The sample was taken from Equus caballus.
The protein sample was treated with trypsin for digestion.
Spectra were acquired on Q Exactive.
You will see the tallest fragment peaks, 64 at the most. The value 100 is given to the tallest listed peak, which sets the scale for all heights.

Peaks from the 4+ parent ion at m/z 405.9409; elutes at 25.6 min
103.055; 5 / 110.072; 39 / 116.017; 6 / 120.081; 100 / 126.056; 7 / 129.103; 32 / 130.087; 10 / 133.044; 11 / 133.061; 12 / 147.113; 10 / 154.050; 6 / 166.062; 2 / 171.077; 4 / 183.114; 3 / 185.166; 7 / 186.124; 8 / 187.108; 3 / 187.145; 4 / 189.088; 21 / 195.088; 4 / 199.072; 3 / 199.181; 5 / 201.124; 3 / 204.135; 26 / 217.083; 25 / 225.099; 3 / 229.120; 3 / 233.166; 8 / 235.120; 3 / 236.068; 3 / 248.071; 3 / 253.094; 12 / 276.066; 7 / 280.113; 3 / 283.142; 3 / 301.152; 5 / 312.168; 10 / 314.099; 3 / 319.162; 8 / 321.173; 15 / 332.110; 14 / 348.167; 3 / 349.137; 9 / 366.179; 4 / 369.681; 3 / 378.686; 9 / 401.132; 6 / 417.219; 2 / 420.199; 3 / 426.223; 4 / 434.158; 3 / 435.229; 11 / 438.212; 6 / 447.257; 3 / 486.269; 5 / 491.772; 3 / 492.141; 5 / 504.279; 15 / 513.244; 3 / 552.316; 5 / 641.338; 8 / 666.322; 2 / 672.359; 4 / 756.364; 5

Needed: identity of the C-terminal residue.
Lysine, written K.

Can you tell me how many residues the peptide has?
The peptide has 14 residues.

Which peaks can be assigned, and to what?
147.113 y1 +K, 204.135 y2 +G, 319.162 y3 +D, 447.257 y4 +K, 504.279 y5 +G, 641.338 y6 +H, 321.173 y6++, 756.364 y7 +D, 378.686 y7++, 435.229 y8++ +L, 491.772 y9++ +I, 217.083 b2 +SE, 332.110 b3 +D, 492.141 b4 +C[Carbamidomethyl], 129.103 y1-H2O, 130.087 y1-NH3, 186.124 y2-H2O, 187.108 y2-NH3, 301.152 y3-H2O, 486.269 y5-H2O, 312.168 y6-H2O++, 369.681 y7-H2O++, 426.223 y8-H2O++, 199.072 b2-H2O, 314.099 b3-H2O, 189.088 a2, 195.088 int HG, 201.124 int LD-CO, 225.099 int DH-CO, 229.120 int LD, 248.071 int DC[Carbamidomethyl]-CO, 253.094 int DH, 276.066 int DC[Carbamidomethyl], 366.179 int LDH, 438.212 int DHGK, 110.072 immonium H, 120.081 immonium F, 133.044 immonium C(cam)

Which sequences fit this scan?
SEDC[Carbamidomethyl]FILDHGKDGK
Probability correct: 0.99

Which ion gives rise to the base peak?
The identity of the m/z 120.081 peak is immonium F: the immonium ion of phenylalanine.

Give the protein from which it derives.
Gelsolin (GSN, Q28372), residues 277 to 290; the same sequence is also encoded elsewhere (other genes: 1).